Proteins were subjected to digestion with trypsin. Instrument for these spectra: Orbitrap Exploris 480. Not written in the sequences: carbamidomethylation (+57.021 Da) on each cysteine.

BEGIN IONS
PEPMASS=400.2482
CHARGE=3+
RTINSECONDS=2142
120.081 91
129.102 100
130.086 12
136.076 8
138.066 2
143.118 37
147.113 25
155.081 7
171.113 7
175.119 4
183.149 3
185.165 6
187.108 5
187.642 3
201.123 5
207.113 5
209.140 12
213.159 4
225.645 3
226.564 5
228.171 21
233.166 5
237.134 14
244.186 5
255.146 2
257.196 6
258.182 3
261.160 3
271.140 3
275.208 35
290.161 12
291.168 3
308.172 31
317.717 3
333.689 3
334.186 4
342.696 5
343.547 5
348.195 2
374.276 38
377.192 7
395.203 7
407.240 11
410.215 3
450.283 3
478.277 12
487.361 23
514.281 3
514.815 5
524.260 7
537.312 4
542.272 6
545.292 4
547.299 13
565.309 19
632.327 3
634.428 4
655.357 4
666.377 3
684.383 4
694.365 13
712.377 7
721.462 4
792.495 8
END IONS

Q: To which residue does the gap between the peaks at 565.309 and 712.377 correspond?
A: The separation is 147.068, consistent with phenylalanine (F) at residue mass 147.068.

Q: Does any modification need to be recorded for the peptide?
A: Modifications to report: none.

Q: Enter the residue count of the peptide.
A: A total of 11 residues.

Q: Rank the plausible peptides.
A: GIHVASFIVKK
Reliability: near certain, 99%
Not ruled out: none

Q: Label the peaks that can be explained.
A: {"y1-18": 129.102, "immonium F": 120.081, "y3": 374.276, "a2": 143.118, "y2": 275.208, "b3": 308.172, "y1": 147.113, "y4": 487.361, "VK internal": 228.171, "b6": 565.309, "HV internal": 237.134, "b6-18": 547.299, "b7-18": 694.365, "b5": 478.277, "b3-18": 290.161, "y1-17": 130.086, "HV-28 internal": 209.140, "b4": 407.240, "y7": 792.495, "b7": 712.377, "b2": 171.113, "HVAS internal": 395.203, "y2-18": 257.196, "IV-28 internal": 185.165, "FI-28 internal": 233.166, "y4^2": 244.186, "y9^2": 514.815, "y9^3": 343.547, "a7": 684.383, "y6": 721.462, "a6": 537.312, "y5": 634.428, "IV internal": 213.159, "y5^2": 317.717, "y2-17": 258.182, "y3^2": 187.642, "a5": 450.283, "FI internal": 261.160, "SFI internal": 348.195}